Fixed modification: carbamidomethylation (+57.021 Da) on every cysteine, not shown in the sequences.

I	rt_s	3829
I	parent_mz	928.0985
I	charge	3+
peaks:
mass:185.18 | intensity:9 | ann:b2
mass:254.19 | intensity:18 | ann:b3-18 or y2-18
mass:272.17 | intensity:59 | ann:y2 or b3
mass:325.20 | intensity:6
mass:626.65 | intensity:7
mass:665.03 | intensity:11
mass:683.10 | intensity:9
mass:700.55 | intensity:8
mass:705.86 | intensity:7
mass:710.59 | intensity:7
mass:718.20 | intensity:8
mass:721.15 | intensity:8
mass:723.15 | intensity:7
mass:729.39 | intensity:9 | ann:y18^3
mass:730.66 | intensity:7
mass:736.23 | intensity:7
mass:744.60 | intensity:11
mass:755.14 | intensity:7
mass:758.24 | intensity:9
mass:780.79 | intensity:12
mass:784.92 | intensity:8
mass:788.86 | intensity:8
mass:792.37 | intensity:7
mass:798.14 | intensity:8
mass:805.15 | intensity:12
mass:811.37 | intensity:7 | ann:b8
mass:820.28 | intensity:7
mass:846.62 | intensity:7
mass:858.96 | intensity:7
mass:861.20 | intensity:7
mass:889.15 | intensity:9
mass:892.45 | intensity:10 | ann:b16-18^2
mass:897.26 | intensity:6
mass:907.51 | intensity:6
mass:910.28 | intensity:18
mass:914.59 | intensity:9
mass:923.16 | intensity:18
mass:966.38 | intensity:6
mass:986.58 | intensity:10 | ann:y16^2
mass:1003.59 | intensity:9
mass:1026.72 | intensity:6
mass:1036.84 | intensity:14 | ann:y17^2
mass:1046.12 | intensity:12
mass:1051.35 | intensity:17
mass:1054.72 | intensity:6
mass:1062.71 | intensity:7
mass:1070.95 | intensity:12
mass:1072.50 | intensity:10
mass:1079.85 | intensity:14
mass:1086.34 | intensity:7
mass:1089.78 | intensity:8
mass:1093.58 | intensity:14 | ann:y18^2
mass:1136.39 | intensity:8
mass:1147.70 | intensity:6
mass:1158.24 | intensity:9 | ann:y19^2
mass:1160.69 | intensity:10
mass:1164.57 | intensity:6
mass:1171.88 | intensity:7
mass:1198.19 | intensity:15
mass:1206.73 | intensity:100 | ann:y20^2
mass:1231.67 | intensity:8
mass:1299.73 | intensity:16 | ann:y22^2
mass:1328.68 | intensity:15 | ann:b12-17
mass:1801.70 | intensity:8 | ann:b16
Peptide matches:
1. ALSVPELTQQMFDARNMMTACDPR	90%
Mods: only the fixed ones
Formula: C115H188N34O38S4
Calculated mass: 2781.2707 Da
Mass error: +1.1 ppm
Matched intensity: 40%
Backbone bonds with an ion: 7 of 23
From protein: Tubulin beta chain (TUBB1, A0A6J0UPE5)
Location: 283-306
Measured neutral mass: 2781.274 Da
Residues the ladder does not order: A1-L2, S3-V4, Q9-N16, M17-R24

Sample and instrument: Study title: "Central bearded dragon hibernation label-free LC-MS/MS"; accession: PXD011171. The sample under study is from Pogona vitticeps. Digestion enzyme: trypsin. The mass spectrometer was Orbitrap Fusion Lumos. Fragments were measured at unit resolution, so match them within 0.5 m/z.